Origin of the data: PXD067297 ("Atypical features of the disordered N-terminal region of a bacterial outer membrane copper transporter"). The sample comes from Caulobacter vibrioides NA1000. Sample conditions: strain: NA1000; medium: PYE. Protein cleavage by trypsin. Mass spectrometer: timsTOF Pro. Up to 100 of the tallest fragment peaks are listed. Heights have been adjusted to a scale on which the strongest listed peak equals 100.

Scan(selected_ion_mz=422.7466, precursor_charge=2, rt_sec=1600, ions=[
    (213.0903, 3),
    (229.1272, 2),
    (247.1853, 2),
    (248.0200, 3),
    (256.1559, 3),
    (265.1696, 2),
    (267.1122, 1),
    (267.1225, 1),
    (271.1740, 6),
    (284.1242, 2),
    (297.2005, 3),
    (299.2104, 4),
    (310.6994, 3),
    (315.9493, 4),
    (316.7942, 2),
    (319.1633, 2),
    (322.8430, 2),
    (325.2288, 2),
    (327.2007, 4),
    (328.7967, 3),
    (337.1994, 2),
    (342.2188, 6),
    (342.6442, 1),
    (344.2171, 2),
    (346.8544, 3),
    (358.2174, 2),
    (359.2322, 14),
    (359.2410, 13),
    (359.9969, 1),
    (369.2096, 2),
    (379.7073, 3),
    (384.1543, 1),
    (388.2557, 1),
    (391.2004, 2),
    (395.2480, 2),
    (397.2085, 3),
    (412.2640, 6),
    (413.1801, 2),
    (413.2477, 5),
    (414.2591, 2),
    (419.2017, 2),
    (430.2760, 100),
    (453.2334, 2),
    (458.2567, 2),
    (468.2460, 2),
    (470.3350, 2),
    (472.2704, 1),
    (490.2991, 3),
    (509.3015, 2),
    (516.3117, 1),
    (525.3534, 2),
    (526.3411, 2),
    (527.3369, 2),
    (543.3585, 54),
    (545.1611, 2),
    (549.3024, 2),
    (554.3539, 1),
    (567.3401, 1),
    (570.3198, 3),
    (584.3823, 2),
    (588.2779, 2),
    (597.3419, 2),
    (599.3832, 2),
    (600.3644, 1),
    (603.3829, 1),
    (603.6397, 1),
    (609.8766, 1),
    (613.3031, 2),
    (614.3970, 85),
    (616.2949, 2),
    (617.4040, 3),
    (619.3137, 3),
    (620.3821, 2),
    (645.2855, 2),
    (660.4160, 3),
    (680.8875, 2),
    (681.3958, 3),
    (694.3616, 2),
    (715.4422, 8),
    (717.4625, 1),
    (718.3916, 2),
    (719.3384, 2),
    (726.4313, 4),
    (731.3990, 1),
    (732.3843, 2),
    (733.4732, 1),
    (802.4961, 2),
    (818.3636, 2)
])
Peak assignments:
* 359.2410 = y3
* 430.2760 = y4
* 543.3585 = y5
* 614.3970 = y6
* 715.4422 = y7
* 271.1740 = y2-NH3
* 342.2188 = y3-NH3
* 412.2640 = y4-H2O
* 413.2477 = y4-NH3
* 526.3411 = y5-NH3
* 213.0903 = b2-H2O
* 284.1242 = b3-H2O
* 397.2085 = b4-H2O
* 468.2460 = b5-H2O
* 327.2007 = internal ALAA
Candidate peptides:
* ETALAALR, probability 0.99
Modifications: none
Calculated monoisotopic mass: 843.4814 Da
Precursor error: -3.3 ppm
Explained intensity: 65%
Protein: D-galactose 1-dehydrogenase (CCNA_01018, A0A0H3C753)
Location: 73-80
Observed mass: 843.479 Da
Order taken from the database: A6-R8